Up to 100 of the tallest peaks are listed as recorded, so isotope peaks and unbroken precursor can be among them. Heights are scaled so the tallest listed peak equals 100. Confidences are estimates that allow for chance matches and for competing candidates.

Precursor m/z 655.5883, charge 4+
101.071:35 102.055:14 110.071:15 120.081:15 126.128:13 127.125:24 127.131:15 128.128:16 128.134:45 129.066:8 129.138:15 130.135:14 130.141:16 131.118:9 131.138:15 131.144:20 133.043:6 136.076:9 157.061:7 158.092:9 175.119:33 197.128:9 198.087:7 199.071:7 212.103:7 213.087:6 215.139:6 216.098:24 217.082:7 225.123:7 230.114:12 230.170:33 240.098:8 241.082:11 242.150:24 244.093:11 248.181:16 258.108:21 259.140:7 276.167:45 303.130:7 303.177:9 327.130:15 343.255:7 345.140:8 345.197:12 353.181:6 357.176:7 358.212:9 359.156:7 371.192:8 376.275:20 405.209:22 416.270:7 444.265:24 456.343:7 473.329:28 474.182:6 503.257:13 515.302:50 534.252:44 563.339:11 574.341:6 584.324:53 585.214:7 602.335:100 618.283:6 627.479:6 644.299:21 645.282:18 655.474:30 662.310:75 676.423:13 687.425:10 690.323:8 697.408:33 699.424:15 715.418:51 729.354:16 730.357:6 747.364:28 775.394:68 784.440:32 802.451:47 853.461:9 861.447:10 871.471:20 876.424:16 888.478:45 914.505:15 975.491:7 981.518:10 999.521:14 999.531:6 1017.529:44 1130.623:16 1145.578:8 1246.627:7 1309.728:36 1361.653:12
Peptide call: (+229.16)-DVASLSSQLQDTQELLQEETR
Match confidence: very high
Not ruled out: none close
Modified residues: a TMT 6/10/11-plex tag on the N-terminus
Precursor error: +0.1 ppm
Explained intensity: 72%
Cleavages seen: 17 of 20
Protein: Myosin-11 (MYH11, P35749)
Position in protein: 1309-1329
Protein's organism: Homo sapiens
Precursor neutral mass: 2618.324 Da
Residues whose order the peaks leave open: S7-L9, Q13-E14
Annotation:
* 175.119 = y1
* 276.167 = y2
* 405.209 = y3
* 534.252 = y4
* 662.310 = y5
* 775.394 = y6
* 888.478 = y7
* 1145.578 = y9
* 1246.627 = y10
* 1361.653 = y11
* 345.197 = b1
* 444.265 = b2
* 515.302 = b3
* 602.335 = b4
* 715.418 = b5
* 802.451 = b6
* 1130.623 = b9
* 158.092 = y1-NH3
* 259.140 = y2-NH3
* 644.299 = y5-H2O
* 645.282 = y5-NH3
* 584.324 = b4-H2O
* 697.408 = b5-H2O
* 784.440 = b6-H2O
* 871.471 = b7-H2O
* 999.531 = b8-H2O
* 416.270 = a2
* 574.341 = a4
* 687.425 = a5
* 198.087 = int. SQ-H2O
* 199.071 = int. DT-H2O
* 212.103 = int. TQ-H2O
* 216.098 = int. SQ
* 217.082 = int. DT
* 230.114 = int. TQ
* 240.098 = int. QE-H2O
* 242.150 = int. QL
* 244.093 = int. QD
* 258.108 = int. QE
* 303.130 = int. SSQ
* 327.130 = int. QDT-H2O
* 345.140 = int. QDT
* 353.181 = int. QEL-H2O
* 357.176 = int. LQD
* 359.156 = int. TQE
* 371.192 = int. QEL
* 474.182 = int. DTQE
* 101.071 = immonium Q
* 102.055 = immonium E
* 230.170 = whole tag
* 126.128 = reporter
* 127.125 = reporter
* 127.131 = reporter
* 128.128 = reporter
* 128.134 = reporter
* 129.138 = reporter
* 130.135 = reporter
* 130.141 = reporter
* 131.138 = reporter
* 131.144 = reporter

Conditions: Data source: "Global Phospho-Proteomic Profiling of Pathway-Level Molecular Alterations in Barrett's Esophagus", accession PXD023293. The sample was sourced from Homo sapiens. Sample conditions: material: esophageal biopsy; multiplexed: Barrett's esophagus, paired adjacent normal and non-Barrett's control biopsies. Digested with trypsin. Instrument = Q Exactive HF-X. The software merged each recognised isotope cluster into one peak at charge 1.